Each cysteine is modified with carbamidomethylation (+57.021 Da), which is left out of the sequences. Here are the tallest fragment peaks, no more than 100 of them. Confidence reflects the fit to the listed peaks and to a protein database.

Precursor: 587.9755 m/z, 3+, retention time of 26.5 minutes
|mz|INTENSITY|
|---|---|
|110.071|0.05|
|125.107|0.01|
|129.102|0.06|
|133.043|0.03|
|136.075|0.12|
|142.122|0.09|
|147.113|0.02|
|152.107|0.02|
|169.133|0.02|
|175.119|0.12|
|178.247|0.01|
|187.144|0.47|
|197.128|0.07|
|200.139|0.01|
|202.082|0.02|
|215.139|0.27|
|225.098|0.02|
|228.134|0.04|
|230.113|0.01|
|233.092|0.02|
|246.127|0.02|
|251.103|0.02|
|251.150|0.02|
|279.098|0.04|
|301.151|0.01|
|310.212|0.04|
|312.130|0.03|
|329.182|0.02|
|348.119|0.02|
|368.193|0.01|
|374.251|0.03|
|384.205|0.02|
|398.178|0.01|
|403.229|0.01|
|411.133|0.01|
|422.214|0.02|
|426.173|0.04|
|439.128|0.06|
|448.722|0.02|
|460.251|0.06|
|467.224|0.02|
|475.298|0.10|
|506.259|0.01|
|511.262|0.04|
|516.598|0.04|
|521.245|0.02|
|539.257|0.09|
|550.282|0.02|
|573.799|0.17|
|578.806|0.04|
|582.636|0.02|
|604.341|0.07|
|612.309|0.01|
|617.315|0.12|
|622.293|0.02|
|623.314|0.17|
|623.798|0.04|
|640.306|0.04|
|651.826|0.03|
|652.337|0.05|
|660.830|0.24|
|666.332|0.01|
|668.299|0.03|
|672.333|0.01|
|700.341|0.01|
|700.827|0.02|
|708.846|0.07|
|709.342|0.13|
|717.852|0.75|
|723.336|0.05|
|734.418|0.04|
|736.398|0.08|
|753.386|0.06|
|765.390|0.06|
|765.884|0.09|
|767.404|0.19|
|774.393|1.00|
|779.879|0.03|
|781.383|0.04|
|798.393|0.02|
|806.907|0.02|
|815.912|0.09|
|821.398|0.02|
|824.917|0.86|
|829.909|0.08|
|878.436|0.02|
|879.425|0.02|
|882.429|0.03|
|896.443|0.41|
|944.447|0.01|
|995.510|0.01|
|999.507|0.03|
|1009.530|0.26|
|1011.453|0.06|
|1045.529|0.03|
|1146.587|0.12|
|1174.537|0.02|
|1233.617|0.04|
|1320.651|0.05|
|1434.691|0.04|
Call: ITINSSHIEYETAKR (prob. 99%)
Monoisotopic mass: 1760.9057 Da | Mass error: -0.6 ppm | Intensity explained: 78% | Backbone bonds with an ion: 13 of 14 | Protein match: Elongation factor Tu (tuf, A0A2A6EK37) | Location: 63-77 | Precursor neutral mass: 1760.905 Da | Stretches of unproven order: A13-K14
Annotated peaks: [(110.07, "imm(H)"), (136.08, "imm(Y)"), (175.12, "y1"), (187.14, "a2"), (197.13, "b2-18"), (200.14, "int. AK"), (202.08, "int. NS"), (215.14, "b2"), (225.10, "int. SH"), (228.13, "int. IN"), (251.15, "int. HI"), (310.21, "b3-18"), (312.13, "int. SSH"), (329.18, "int. TIN"), (368.19, "b7-18^2"), (374.25, "y3"), (384.21, "y6^2"), (426.17, "int. NSSH"), (448.72, "y7^2"), (467.22, "int. SHIE"), (475.30, "y4"), (516.60, "y13^3"), (550.28, "y14^3"), (573.80, "y9^2"), (604.34, "y5"), (617.32, "y10^2"), (651.83, "y11-18^2"), (660.83, "y11^2"), (708.85, "y12-18^2"), (709.34, "y12-17^2"), (717.85, "y12^2"), (753.39, "b7"), (765.39, "y13-18^2"), (765.88, "y13-17^2"), (767.40, "y6"), (774.39, "y13^2"), (815.91, "y14-18^2"), (824.92, "y14^2"), (878.44, "y7-18"), (879.43, "y7-17"), (896.44, "y7"), (995.51, "b9"), (1009.53, "y8"), (1146.59, "y9"), (1233.62, "y10"), (1320.65, "y11"), (1434.69, "y12")]

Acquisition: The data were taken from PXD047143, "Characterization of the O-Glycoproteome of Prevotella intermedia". Sample source (organism): Prevotella intermedia ATCC 25611 = DSM 20706. Sample conditions: strain: ATCC 25611. Enzyme: trypsin. Spectrometer: Orbitrap Fusion Lumos.